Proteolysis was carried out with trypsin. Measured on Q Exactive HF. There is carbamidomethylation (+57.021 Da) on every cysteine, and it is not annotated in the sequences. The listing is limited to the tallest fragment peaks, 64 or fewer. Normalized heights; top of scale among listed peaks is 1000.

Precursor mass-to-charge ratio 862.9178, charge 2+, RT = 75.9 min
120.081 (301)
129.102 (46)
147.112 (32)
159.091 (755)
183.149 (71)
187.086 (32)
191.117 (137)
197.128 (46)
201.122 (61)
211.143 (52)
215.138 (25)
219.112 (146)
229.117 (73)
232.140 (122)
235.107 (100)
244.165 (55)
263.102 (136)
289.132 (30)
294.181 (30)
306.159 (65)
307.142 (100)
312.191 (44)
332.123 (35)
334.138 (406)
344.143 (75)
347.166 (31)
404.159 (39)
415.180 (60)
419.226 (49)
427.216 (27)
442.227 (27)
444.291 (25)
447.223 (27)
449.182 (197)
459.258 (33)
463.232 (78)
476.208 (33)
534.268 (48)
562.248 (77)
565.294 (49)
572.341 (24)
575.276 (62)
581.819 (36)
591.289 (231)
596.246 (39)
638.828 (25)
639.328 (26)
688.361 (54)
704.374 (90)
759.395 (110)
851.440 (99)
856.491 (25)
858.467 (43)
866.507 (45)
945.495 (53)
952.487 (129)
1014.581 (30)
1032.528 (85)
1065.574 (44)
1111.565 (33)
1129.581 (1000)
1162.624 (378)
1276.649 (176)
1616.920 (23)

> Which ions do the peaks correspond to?
120.081 -> Imm-F, 129.102 -> y1-H2O, 147.112 -> y1, 191.117 -> a2, 219.112 -> b2, 289.132 -> y2-H2O, 294.181 -> internal PLT-H2O, 307.142 -> y2, 312.191 -> internal PLT, 334.138 -> b3, 344.143 -> internal DLD, 415.180 -> internal ADLD, 419.226 -> a4, 427.216 -> internal DPLT, 447.223 -> b4, 459.258 -> internal PLTF, 463.232 -> y4, 534.268 -> y5, 562.248 -> b5, 591.289 -> y6

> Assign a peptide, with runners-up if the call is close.
FADLDPLTFNGAGVCK
Confidence: 0.99
Could also be: none in contention

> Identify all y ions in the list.
y1, y2, y4, y5 and y6.